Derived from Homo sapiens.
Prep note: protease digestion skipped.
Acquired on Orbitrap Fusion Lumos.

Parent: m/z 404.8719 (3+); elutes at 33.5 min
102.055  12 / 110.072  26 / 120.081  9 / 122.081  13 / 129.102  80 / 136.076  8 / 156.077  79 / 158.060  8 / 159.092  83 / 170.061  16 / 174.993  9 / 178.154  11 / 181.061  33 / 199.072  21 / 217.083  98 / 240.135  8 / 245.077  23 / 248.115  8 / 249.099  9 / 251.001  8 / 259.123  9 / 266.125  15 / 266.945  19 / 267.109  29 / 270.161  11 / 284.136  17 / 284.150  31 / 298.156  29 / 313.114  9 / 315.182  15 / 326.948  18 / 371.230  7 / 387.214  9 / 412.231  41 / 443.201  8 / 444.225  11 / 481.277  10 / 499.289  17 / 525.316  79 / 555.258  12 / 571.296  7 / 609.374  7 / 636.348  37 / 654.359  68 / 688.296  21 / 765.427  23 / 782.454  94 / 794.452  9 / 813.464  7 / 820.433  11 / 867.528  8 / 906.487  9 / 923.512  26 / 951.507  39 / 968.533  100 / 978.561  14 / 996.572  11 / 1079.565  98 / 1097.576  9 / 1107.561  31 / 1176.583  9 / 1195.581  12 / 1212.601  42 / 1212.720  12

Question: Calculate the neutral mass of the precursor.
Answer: First m/z − 1.00728, then × 3: 1211.594 Da.

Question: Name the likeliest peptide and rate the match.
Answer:
* DEWKELKQH (confident, 99%)

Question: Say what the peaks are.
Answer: 156.077 = y1; 284.136 = y2; 412.231 = y3; 525.316 = y4; 654.359 = y5; 782.454 = y6; 968.533 = y7; 1097.576 = y8; 245.077 = b2; 688.296 = b5; 266.125 = y2-H2O; 267.109 = y2-NH3; 636.348 = y5-H2O; 765.427 = y6-NH3; 951.507 = y7-NH3; 1079.565 = y8-H2O; 217.083 = a2; 1212.601 = precursor; 315.182 = internal WK; 371.230 = internal KEL; 444.225 = internal EWK; 499.289 = internal ELKQ; 102.055 = imm(E); 110.072 = imm(H); 159.092 = imm(W)